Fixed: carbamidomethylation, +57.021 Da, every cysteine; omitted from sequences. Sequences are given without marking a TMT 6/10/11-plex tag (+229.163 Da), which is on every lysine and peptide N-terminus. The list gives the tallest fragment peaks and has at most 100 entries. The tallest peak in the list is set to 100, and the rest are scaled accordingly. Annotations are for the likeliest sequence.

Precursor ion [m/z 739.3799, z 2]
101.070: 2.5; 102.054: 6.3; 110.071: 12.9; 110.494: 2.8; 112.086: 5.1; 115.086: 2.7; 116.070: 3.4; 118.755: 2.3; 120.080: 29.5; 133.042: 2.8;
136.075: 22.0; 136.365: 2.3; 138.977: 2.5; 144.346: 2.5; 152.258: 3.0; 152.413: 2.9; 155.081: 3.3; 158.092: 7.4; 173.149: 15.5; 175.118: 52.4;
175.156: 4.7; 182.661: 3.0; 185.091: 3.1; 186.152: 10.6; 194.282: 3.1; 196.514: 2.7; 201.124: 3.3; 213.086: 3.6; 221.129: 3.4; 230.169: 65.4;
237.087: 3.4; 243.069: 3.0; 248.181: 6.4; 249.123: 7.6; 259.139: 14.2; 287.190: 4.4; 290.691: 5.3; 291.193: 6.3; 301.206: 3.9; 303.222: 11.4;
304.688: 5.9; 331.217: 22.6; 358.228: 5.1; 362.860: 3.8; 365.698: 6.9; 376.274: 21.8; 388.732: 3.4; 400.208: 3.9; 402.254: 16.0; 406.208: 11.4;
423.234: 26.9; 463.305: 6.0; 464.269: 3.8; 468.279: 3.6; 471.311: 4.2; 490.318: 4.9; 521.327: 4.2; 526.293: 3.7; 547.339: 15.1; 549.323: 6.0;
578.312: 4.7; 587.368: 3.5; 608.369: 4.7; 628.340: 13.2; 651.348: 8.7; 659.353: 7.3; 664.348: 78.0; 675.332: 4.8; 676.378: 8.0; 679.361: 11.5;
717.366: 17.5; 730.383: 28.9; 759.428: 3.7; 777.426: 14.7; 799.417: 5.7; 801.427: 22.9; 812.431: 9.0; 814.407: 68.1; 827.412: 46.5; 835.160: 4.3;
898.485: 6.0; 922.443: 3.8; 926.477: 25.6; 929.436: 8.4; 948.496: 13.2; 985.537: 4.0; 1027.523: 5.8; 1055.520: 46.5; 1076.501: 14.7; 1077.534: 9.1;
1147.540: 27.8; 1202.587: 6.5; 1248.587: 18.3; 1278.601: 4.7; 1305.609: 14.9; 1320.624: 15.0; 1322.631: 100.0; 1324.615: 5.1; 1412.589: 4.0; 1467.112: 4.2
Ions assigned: 102.054 immonium E; 112.086 immonium R-NH3; 120.080 immonium F; 136.075 immonium Y; 158.092 y1-NH3; 175.118 y1; 221.129 int(FT-CO); 230.169 cleaved tag; 249.123 int(FT); 259.139 y2-NH3; 303.222 a1; 331.217 b1; 402.254 b2; 406.208 y3-NH3; 423.234 y3; 521.327 a3; 549.323 b3; 651.348 y5; 664.348 b4; 799.417 a5; 814.407 y6; 827.412 b5; 898.485 a6; 926.477 b6; 929.436 y7; 1027.523 a7; 1055.520 b7; 1076.501 y8; 1147.540 y9; 1202.587 b8
Interpretation: TAFDYVEFTR [99%]
Elemental formula: C66[13C]4H101N14[15N]O20
Monoisotopic mass: 1476.7452 Da
Precursor mass error: +0.0 ppm
Matched intensity: 53%
Cleavages seen: 9 of 9
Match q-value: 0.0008
Species: Felis catus
Precursor neutral mass: 1476.745 Da
Peptide ends: one end was not made by the enzyme

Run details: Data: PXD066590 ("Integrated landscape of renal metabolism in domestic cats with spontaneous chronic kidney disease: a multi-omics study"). The sample under study is from Felis catus. Sample conditions: material: kidney cortex. Proteins were proteolysed with trypsin. The measurements were made on Orbitrap Fusion Lumos.